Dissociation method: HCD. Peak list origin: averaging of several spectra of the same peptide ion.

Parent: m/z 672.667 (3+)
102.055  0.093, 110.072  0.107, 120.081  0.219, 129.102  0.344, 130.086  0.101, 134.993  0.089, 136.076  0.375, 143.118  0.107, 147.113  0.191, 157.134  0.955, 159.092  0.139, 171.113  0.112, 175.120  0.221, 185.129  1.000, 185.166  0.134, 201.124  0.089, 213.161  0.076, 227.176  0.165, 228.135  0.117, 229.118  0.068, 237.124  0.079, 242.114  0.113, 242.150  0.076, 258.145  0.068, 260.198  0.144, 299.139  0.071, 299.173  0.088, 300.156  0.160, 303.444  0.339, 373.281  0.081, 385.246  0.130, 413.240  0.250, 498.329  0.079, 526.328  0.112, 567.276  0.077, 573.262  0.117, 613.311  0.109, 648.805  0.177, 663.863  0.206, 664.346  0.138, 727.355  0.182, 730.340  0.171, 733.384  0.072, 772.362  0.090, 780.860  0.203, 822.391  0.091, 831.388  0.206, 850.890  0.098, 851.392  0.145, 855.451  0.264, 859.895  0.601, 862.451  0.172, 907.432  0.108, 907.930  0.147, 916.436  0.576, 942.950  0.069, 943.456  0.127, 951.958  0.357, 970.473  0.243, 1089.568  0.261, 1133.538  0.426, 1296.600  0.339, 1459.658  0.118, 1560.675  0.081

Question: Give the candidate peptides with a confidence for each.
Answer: IALGTTYYYDKNW[+3.9949]TFR
Estimated confidence: 99%
Close rivals: n/a

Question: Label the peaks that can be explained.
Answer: {"immonium F": 120.081, "immonium Y": 136.076, "LG-CO internal": 143.118, "a2": 157.134, "immonium W": 159.092, "LG internal": 171.113, "y1": 175.120, "b2": 185.129, "ALG internal": 242.150, "y8(2+)": 567.276, "y4": 613.311, "y9(2+)": 648.805, "y5": 727.355, "y10(2+)": 730.340, "y11(2+)": 780.860, "y12-H2O(2+)": 822.391, "y12(2+)": 831.388, "y13-H2O(2+)": 850.890, "y13-NH3(2+)": 851.392, "y6": 855.451, "y13(2+)": 859.895, "y14-H2O(2+)": 907.432, "y14-NH3(2+)": 907.930, "y14(2+)": 916.436, "y15-H2O(2+)": 942.950, "y15-NH3(2+)": 943.456, "y15(2+)": 951.958, "y7": 970.473, "y8": 1133.538, "y9": 1296.600, "y10": 1459.658}

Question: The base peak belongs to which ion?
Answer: At m/z 185.129 the ion is b2, which denotes the first 2 residues (IA), charge 1+.

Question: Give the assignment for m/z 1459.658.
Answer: The ion y10 accounts for m/z 1459.658: the last 10 residues (YYYDKNWTFR), charge 1+.